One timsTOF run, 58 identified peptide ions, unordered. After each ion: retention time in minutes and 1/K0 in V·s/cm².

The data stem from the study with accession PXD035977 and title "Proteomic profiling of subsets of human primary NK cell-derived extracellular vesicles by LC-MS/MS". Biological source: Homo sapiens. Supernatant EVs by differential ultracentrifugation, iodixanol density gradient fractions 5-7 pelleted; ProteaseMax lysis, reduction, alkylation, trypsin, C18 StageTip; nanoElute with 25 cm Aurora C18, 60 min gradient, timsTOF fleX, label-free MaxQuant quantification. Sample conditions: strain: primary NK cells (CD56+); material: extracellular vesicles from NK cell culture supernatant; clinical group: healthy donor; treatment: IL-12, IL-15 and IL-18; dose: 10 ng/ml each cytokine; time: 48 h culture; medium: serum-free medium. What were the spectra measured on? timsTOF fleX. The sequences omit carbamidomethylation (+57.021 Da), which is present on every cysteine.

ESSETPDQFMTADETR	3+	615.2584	22.5	0.859
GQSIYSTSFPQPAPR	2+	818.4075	24.2	1.037
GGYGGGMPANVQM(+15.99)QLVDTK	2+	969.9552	26.1	1.145
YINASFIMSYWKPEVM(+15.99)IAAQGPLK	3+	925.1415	50.9	1.177
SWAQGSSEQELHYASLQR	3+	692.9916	21.6	0.925
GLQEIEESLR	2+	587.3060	27.9	0.898
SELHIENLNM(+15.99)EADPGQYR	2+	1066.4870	23.2	1.151
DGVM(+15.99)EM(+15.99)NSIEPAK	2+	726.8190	12.2	0.975
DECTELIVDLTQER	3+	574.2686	42.3	0.859
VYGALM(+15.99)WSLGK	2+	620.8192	31.8	0.929
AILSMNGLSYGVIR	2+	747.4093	39.7	1.018
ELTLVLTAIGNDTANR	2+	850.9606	41.1	1.092
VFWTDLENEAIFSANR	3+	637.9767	49.5	0.902
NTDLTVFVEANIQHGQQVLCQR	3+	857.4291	43.1	1.078
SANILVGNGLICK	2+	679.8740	29.1	0.981
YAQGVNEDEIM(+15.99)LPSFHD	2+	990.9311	36.8	1.147
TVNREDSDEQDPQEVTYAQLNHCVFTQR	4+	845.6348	25.4	1.003
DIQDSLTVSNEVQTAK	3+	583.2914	26.0	0.881
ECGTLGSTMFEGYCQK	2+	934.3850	27.6	1.097
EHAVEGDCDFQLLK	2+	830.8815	23.7	1.054
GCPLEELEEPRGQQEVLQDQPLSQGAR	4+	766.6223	31.7	1.012
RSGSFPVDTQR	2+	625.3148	9.6	0.918
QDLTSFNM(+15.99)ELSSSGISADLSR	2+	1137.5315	38.9	1.240
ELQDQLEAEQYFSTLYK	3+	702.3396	44.2	0.954
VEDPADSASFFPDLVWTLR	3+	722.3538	58.6	0.984
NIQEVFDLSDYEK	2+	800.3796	38.4	1.045
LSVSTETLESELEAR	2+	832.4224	34.4	1.063
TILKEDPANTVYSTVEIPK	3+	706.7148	30.7	1.006
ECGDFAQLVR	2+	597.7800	24.4	0.884
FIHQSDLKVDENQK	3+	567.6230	11.8	0.859
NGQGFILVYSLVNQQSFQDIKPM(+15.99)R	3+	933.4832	48.3	1.091
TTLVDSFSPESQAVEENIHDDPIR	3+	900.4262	37.4	1.120
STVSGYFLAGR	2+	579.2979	24.6	0.886
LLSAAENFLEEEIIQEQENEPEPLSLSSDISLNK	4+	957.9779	58.0	1.058
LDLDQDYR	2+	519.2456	18.1	0.859
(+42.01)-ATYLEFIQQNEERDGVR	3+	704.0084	44.6	0.896
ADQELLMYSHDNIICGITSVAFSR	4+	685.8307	51.6	0.943
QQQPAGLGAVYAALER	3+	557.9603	37.5	0.891
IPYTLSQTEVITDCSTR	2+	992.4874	29.9	1.167
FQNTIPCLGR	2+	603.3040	23.5	0.930
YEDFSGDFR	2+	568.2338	21.6	0.879
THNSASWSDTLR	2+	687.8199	12.1	0.964
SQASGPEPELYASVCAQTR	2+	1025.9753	25.5	1.161
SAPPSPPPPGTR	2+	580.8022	9.6	0.858
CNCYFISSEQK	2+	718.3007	16.3	0.971
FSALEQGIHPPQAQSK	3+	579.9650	19.6	0.855
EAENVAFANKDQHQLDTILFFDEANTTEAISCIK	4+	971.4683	48.4	1.150
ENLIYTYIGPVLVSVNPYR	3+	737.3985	57.6	1.013
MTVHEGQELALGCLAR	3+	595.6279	26.5	0.883
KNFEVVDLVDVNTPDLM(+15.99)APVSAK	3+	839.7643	42.5	0.961
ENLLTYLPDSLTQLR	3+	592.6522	53.3	0.876
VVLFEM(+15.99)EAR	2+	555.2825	21.7	0.886
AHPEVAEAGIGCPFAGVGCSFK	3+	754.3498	30.7	0.912
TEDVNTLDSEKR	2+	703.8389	9.1	0.972
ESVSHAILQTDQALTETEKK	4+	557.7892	24.2	0.871
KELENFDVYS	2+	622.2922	24.0	0.924
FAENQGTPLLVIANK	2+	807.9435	32.1	1.072
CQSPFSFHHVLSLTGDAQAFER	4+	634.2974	35.5	0.863